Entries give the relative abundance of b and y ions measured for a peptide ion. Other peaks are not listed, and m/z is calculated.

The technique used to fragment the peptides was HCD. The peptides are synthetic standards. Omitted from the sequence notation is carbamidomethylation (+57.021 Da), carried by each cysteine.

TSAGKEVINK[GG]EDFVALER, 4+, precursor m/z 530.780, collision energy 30
175.119 12 y1
189.087 13 b2
244.645 4 y4++
294.179 2 y5++
304.162 14 y2
417.246 29 y3
488.283 100 y4
574.283 5 b6
587.351 23 y5
610.817 5 y9++
636.333 2 b11++
644.678 2 y16+++
667.839 5 y10++
673.352 19 b7
673.688 3 y17+++
693.847 4 b12++
724.381 4 y11++
734.420 8 y6
767.381 5 b13++
786.436 9 b8
849.446 12 y7
900.479 4 b9
978.489 8 y8

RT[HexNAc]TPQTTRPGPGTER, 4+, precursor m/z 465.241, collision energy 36
175.119 64 y1
280.145 5 y5++
357.182 5 y7++
536.281 17 y10++
559.283 14 y5
616.305 20 y6
648.836 23 y12++
699.360 8 y13++
713.358 100 y7
727.373 25 b12++

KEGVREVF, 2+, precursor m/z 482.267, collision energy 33
166.086 12 y1
258.145 3 b2
350.193 4 b6++
399.727 8 b7++
550.298 5 y4
649.367 3 y5
699.378 4 b6
706.388 84 y6
798.447 4 b7
835.431 100 y7

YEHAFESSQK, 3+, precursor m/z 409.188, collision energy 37
147.113 42 y1
215.590 6 b3++
275.171 19 y2
293.113 3 b2
362.203 36 y3
430.172 100 b3
449.235 56 y4
501.209 33 b4
578.278 19 y5
648.278 11 b5
725.346 11 y6
777.320 3 b6
796.384 14 y7

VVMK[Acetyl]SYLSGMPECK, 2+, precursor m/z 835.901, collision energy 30
147.113 3 y1
199.144 27 b2
307.143 24 y2
330.185 4 b3
436.186 3 y3
500.290 7 b4
533.239 100 y4
587.322 3 b5
664.279 9 y5
671.312 5 y11++
721.301 23 y6
736.833 5 y12++
750.385 3 b6
808.333 42 y7
863.470 2 b7
921.417 26 y8
1007.523 2 b9
1084.480 23 y9
1138.563 2 b10
1171.512 54 y10
1341.618 13 y11
1472.658 12 y12

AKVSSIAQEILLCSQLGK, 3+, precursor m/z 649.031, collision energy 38
147.113 17 y1
159.113 6 y3++
200.139 21 b2
204.134 49 y2
299.208 11 b3
317.218 50 y3
346.673 1 y6++
386.240 8 b4
393.229 4 b8++
403.215 2 y7++
445.277 16 y4
457.751 7 b9++
473.272 11 b5
514.293 5 b10++
532.309 54 y5
586.356 36 b6
657.393 25 b7
692.340 100 y6
785.452 27 b8
805.424 80 y7
914.494 59 b9
918.508 57 y8
1027.578 19 b10
1031.592 10 y9
1140.662 6 b11
1160.634 4 y10

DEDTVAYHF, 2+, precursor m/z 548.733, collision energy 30
245.077 100 b2
303.145 84 y2
360.104 30 b3
461.151 27 b4
466.208 35 y3
537.246 68 y4
560.220 5 b5
636.314 47 y5
737.362 34 y6
852.389 82 y7

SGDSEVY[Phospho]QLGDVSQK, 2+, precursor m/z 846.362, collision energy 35
145.061 22 b2
147.113 60 y1
260.088 71 b3
275.171 12 y2
362.203 98 y3
461.272 71 y4
476.162 18 b5
576.299 14 y5
633.320 100 y6
746.404 76 y7
874.463 17 y8
1117.493 97 y9
1216.561 38 y10

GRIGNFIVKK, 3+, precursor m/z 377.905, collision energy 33
147.113 25 y1
187.642 2 y3++
214.130 16 b2
244.184 2 y4++
275.208 41 y2
317.718 2 y5++
323.177 2 b6++
327.214 6 b3
374.276 47 y3
384.235 21 b4
487.360 19 y4
498.278 100 b5
634.429 4 y5
645.347 44 b6
758.431 3 b7

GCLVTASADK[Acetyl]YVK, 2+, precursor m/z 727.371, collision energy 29
147.113 5 y1
218.059 48 b2
246.181 2 y2
331.143 56 b3
409.245 5 y3
430.212 7 b4
531.260 3 b5
579.350 7 y4
602.297 3 b6
694.377 7 y5
765.414 11 y6
852.446 36 y7
923.483 35 y8
1024.531 100 y9
1123.599 38 y10
1236.683 12 y11

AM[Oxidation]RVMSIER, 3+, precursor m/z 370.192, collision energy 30
175.119 84 y1
237.628 2 b4++
304.162 73 y2
375.181 11 b3
417.246 36 y3
445.747 11 y7++
474.249 16 b4
504.278 100 y4
519.265 78 y8++
605.290 7 b5
635.318 9 y5
692.322 7 b6

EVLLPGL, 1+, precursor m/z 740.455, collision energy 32
189.123 1 y2
229.118 49 b2
286.176 100 y3
342.202 55 b3
399.260 10 y4
455.286 3 b4

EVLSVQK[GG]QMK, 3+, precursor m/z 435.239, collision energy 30
147.113 46 y1
229.118 16 b2
278.153 26 y2
324.679 3 y4++
342.202 2 b3
388.708 20 y5++
406.212 25 y3
429.234 4 b4
438.242 33 y6++
481.758 32 y7++
538.300 21 y8++
648.350 78 y4
776.408 100 y5
875.477 27 y6
962.509 35 y7

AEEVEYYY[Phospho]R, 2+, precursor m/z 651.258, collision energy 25
175.119 7 y1
201.087 65 b2
330.130 70 b3
418.149 13 y2
429.198 23 b4
486.697 6 y6++
551.218 6 y7++
558.241 7 b5
581.212 48 y3
744.275 89 y4
873.318 100 y5
972.386 58 y6
1101.429 34 y7